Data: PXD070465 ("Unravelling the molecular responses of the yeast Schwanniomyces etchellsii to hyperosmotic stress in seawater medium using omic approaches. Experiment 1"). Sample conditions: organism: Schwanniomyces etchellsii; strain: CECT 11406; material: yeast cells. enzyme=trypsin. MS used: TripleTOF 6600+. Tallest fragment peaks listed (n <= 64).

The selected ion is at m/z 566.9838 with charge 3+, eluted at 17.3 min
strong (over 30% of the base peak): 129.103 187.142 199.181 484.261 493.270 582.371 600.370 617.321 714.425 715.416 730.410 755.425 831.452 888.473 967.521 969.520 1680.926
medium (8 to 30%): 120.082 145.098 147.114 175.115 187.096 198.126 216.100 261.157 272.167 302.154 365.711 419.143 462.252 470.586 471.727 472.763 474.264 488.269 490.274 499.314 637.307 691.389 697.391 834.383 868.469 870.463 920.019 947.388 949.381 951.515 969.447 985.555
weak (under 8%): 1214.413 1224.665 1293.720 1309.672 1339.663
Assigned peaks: 129.103 y1-H2O, 147.114 y1, 198.126 b2-H2O, 216.100 internal TN, 261.157 y2, 365.711 y6^2+, 484.261 y9-H2O^2+, 493.270 y9^2+, 582.371 b6-H2O, 600.370 b6, 617.321 y5, 697.391 b7-NH3, 714.425 b7, 730.410 y6, 831.452 y7, 870.463 y8-H2O, 888.473 y8, 951.515 b10-H2O, 967.521 y9-H2O, 969.520 b10
Plausible peptides:
  KSLGLTNPGTIENLNK	firm, 99%
Molecular formula: C73H127N21O25; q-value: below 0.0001; Observed mass: 1697.930 Da; Residues the ladder does not order: K1-T6, E12-L14